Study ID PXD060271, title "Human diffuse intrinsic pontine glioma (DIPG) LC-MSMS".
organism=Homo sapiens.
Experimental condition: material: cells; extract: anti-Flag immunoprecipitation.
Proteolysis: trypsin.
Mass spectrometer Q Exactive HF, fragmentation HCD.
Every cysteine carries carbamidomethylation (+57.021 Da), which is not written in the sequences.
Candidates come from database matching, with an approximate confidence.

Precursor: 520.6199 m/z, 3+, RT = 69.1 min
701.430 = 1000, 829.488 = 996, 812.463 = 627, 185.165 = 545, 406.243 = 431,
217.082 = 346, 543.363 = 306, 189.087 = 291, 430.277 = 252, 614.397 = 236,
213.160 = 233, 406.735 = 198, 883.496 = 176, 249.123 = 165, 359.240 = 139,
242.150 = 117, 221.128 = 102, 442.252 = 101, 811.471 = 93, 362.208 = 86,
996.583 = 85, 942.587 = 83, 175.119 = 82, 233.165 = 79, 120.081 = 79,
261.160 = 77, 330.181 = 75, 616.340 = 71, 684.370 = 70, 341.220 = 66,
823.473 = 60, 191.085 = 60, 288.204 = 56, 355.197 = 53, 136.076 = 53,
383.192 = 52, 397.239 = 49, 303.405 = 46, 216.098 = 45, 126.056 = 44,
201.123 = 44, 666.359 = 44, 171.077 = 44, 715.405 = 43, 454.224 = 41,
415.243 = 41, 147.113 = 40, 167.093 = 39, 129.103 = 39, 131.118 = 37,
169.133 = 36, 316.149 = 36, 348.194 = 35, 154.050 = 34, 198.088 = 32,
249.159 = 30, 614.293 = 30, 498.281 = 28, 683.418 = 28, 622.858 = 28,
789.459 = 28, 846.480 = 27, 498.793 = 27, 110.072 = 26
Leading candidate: SEVTFLAPVTRPDK (confident)
PTMs: none; Formula: C70H114N18O22; Precursor mass error: +1.5 ppm; Matched intensity: 28%; Species: Homo sapiens; Observed mass: 1558.838 Da; Residues whose order the peaks leave open: S1-E2, T4-F5, T10-D13
Fragment assignments: 120.081 = Imm-F, 129.103 = y1-H2O, 147.113 = y1, 189.087 = a2, 217.082 = b2, 316.149 = b3, 330.181 = internal-VTF-H2O, 348.194 = internal-VTF, 362.208 = internal-TFL, 406.735 = y7^2, 442.252 = y8^2, 498.793 = y9^2, 616.340 = y5, 622.858 = y11^2, 666.359 = internal-PVTRPD, 715.405 = y6, 812.463 = y7, 883.496 = y8, 996.583 = y9